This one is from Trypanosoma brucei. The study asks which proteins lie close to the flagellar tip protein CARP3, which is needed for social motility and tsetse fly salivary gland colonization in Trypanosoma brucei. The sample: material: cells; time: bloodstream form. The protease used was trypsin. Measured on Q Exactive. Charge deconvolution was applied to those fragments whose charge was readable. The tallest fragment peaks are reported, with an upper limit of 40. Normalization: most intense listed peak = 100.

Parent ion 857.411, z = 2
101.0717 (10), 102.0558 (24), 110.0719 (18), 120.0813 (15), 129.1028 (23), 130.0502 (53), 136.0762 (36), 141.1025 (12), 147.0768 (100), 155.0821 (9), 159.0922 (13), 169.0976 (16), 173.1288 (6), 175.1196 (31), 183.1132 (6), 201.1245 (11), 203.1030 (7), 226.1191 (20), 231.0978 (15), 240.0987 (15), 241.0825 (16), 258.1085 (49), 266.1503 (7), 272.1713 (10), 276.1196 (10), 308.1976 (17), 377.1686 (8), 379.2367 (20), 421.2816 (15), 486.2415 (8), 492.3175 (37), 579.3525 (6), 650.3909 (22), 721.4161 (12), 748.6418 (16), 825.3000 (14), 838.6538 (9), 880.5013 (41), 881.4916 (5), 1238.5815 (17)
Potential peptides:
* APPLISAAN[Deamidated]GDTEVTEQ - 90%
Modifications: deamidation on N9
Theoretical neutral mass: 1712.8105 Da
Matched intensity: 61%
Cleavages seen: 11 of 16
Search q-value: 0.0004
Protein match: Nucleoside diphosphate kinase (Tb11.02.1260, Q386D5)
Order not shown by the fragments: A1-P2, N9-E13
Assigned peaks:
* 101.0717 = immonium Q
* 102.0558 = immonium E
* 130.0502 = y1-NH3
* 141.1025 = a2
* 147.0768 = y1
* 169.0976 = b2
* 173.1288 = internal IS-CO
* 183.1132 = internal IS-H2O
* 201.1245 = internal IS
* 203.1030 = internal TE-CO
* 231.0978 = internal TE
* 258.1085 = y2-H2O
* 266.1503 = b3
* 276.1196 = y2
* 308.1976 = internal PPL
* 377.1686 = y3
* 379.2367 = b4
* 421.2816 = internal PPLI
* 492.3175 = b5
* 579.3525 = b6
* 650.3909 = b7
* 721.4161 = b8
* 1238.5815 = b13